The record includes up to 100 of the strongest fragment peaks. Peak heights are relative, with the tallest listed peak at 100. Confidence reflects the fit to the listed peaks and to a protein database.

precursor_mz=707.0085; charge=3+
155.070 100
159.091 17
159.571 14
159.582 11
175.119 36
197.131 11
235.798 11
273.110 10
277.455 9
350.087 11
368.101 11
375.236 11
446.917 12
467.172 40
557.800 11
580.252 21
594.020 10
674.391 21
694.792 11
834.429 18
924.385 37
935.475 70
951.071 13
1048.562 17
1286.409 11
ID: C[Pyro-carbamidomethyl]HSVITQDFLTC[Carbamidomethyl]WLSIR (more likely than not, 70%)
Annotation: W immonium (159.091); y1 (175.119); b3-H2O (350.087); b3 (368.101); y3 (375.236); b4 (467.172); b5 (580.252); y5 (674.391); y6 (834.429); b8 (924.385); y7 (935.475); y8 (1048.562)

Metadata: The sample was taken from Homo sapiens. Peptides were produced with trypsin as the protease. Run on Q Exactive. Fragment peaks have been charge-reduced to 1+ wherever their charge could be determined.